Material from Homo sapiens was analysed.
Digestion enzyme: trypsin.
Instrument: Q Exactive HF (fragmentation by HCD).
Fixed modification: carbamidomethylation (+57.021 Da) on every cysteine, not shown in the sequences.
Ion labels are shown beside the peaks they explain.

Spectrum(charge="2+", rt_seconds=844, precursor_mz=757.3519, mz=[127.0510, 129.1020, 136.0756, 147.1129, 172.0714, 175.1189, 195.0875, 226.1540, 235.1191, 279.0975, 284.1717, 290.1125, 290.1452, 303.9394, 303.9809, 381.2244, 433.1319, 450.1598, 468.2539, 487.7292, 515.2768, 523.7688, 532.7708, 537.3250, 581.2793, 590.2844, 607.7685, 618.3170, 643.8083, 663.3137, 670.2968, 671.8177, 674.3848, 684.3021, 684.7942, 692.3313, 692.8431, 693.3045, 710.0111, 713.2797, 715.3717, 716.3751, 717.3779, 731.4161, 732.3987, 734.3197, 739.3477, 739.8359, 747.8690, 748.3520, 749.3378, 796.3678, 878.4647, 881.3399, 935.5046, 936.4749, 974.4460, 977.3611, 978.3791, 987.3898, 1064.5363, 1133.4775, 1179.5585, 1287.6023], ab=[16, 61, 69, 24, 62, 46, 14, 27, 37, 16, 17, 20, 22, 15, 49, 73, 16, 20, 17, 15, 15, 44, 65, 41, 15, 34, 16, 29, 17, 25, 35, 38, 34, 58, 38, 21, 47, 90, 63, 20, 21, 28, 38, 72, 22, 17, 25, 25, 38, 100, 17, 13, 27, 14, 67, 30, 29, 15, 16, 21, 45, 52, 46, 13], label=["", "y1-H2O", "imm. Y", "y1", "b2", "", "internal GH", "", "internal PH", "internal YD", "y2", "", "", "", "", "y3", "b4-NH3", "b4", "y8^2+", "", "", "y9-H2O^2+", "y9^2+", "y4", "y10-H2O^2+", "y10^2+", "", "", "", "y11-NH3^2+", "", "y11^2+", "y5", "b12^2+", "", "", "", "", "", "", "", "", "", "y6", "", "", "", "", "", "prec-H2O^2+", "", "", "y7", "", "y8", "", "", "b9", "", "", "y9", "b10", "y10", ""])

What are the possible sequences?
GNYDEGFGHRPHK (99%)

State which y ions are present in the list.
y1, y2, y3, y4, y5, y6, y7, y8, y9, y10 and y11.